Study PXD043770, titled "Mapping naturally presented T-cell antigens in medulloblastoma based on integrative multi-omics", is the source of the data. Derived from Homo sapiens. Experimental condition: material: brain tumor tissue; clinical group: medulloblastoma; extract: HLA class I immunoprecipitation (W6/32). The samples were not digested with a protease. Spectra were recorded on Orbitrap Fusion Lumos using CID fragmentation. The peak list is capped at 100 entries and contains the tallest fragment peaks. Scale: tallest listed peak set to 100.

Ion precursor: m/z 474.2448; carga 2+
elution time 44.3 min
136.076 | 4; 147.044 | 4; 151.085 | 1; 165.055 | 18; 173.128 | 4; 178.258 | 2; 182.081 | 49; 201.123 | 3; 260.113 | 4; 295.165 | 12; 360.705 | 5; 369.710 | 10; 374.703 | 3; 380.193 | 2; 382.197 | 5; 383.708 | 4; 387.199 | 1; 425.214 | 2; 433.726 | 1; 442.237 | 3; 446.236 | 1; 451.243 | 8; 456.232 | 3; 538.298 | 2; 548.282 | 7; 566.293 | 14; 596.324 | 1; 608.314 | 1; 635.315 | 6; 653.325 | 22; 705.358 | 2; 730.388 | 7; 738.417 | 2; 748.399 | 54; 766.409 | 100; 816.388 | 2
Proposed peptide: LEHSVSLY [confident]
PTMs: none
Elemental formula: C43H66N10O14
Monoisotopic mass: 946.4760 Da
Matched intensity: 80%
Backbone bonds with an ion: 5 of 7
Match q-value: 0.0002
Protein: Zinc finger protein Gfi-1b (GFI1B, Q5VTD9)
Location: 131-138
Species: Homo sapiens
Observed mass: 946.475 Da
Residues the ladder does not order: L1-E2, S4-V5
Marked peaks:
136.08	Imm-Y
173.13	SL-CO internal
182.08	y1
201.12	SL internal
295.17	y2
374.70	b7-H2O^2
380.19	b3
382.20	y3
383.71	b7^2
538.30	a5
548.28	b5-H2O
566.29	b5
635.32	b6-H2O
653.33	b6
705.36	y6
738.42	a7
748.40	b7-H2O
766.41	b7
816.39	y7-H2O